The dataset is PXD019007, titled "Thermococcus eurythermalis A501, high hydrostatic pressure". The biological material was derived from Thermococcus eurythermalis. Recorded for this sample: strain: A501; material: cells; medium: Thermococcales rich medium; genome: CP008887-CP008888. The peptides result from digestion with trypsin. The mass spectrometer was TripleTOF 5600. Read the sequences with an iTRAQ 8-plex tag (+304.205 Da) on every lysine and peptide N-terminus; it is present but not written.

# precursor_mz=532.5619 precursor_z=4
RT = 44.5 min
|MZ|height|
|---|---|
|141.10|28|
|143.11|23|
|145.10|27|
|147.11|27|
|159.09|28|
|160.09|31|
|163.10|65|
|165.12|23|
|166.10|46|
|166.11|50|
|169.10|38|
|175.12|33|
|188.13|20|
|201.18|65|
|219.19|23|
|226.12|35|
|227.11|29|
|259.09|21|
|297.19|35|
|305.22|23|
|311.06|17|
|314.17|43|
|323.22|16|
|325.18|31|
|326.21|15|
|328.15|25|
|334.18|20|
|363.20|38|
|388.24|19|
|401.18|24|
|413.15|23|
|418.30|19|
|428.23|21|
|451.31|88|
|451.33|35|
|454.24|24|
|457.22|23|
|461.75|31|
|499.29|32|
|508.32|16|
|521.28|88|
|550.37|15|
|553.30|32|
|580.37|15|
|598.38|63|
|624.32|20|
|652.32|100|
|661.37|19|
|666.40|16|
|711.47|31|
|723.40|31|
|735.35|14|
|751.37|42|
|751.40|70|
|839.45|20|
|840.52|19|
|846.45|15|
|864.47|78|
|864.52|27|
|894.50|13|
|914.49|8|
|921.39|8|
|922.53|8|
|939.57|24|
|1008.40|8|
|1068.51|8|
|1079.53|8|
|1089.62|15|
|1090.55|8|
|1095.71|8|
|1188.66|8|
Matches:
1) TDMVLPAGVVEIFK (0.99)
PTMs: only the fixed ones
Chemical formula: C84[13C]14H163N21[15N]2O26S
Share of listed intensity explained: 33%
Bond coverage: 9 of 13
Protein match: Biotin--protein ligase (TEU_06735, A0A097QU86)
Species: Thermococcus eurythermalis
Precursor neutral mass: 2126.218 Da
Order not shown by the fragments: T1-D2, P6-V9
Labelled peaks:
y1	451.31
b2	521.28
internal PAGVVE	553.30
y2-H2O	580.37
y2	598.38
a3	624.32
b3	652.32
y3	711.47
a4	723.40
b4	751.40
y4	840.52
b5-H2O	846.45
b5	864.47
y5-NH3	922.53
y5	939.57
b9	1188.66